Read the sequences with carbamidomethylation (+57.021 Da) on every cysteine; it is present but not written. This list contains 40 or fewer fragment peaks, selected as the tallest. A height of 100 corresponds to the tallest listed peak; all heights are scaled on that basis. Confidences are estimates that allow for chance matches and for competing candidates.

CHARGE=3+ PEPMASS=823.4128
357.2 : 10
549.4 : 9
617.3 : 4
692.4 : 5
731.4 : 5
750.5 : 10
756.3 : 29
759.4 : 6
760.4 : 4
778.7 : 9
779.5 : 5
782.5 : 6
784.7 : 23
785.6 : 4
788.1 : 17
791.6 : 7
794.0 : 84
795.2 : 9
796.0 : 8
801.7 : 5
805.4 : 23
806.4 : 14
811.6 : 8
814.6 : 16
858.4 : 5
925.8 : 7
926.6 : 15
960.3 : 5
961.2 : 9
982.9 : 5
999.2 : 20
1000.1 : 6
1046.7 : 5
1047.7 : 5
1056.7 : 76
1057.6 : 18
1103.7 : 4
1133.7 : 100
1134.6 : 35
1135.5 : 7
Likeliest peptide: GHLLQPPDPGLTSNFGHLDDPGLA (prob. 90%)
Modifications: none
Elemental formula: C110H166N30O35
Calculated monoisotopic mass: 2467.2132 Da
Intensity explained: 55%
Cleavages seen: 7 of 23
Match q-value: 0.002
Observed mass: 2467.217 Da
Specificity: one end was not made by the enzyme
What each peak is:
- 357.2: y4
- 549.4: b5
- 756.3: b22+++
- 788.1: b15++
- 794.0: b23+++
- 858.4: b8
- 960.3: y19++
- 999.2: b19++
- 1056.7: b20++
- 1133.7: b22++

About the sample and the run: The sample: run type: standard; material: synthetic tryptic peptide pool. Peptides were fragmented with CID and the spectra were recorded on Orbitrap Fusion ETD. Fragment masses are of low resolution, good to about 0.5 m/z. The peptides are synthetic standards.